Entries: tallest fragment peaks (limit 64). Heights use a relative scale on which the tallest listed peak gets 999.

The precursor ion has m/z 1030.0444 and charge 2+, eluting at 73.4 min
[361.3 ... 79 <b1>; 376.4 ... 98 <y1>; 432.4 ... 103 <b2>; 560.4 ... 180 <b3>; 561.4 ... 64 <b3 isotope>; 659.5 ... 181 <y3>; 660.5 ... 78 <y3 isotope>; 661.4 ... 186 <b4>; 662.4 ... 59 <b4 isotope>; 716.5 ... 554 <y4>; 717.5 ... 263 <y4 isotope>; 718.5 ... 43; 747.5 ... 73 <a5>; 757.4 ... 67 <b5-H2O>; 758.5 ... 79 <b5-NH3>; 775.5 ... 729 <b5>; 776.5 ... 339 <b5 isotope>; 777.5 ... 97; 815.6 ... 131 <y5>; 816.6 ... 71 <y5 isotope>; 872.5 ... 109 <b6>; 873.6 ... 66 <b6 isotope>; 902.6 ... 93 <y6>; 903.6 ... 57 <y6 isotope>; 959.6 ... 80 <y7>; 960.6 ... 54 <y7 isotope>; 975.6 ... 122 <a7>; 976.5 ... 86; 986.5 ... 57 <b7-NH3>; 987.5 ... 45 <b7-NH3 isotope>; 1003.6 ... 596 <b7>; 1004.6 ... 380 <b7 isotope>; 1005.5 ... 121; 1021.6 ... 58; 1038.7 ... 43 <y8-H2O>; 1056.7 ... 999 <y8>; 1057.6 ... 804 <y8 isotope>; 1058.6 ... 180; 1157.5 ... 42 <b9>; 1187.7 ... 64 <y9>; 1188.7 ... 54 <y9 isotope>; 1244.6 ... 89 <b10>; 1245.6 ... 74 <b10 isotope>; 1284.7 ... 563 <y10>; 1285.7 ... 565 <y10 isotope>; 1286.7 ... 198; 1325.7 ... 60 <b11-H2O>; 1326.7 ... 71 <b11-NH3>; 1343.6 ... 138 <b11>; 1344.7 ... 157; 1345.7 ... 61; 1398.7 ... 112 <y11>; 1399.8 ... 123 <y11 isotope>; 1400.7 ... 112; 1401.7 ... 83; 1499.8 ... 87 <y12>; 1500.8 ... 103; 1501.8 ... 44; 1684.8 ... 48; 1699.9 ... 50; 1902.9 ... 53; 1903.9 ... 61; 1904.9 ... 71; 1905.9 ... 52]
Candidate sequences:
1. [+229.1629]-MAQTNPMPGSVGPWK[+229.1629] [99%]
Modifications: a TMT 6/10/11-plex tag on the N-terminus and a TMT 6/10/11-plex tag on K15
Share of listed intensity explained: 84%
Bond coverage: 13 of 14
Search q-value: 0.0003
From protein: Beta-crystallin A3 (CRYBA1, P11843)
Residues: 18-32
Taxon: Bos taurus
Precursor neutral mass: 2058.074 Da
Residues whose order the peaks leave open: P13-W14

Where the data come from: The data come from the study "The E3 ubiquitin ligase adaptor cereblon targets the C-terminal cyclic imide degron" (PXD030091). Organisms in this study: Homo sapiens and Bos taurus. Sample conditions: material: eye lens; extract: tryptic peptides, high-pH reversed-phase fraction; fraction: 4. The digesting enzyme was trypsin. Precursors were fragmented using CID; instrument: Orbitrap Fusion Lumos. Fragment tolerance: 0.5 m/z.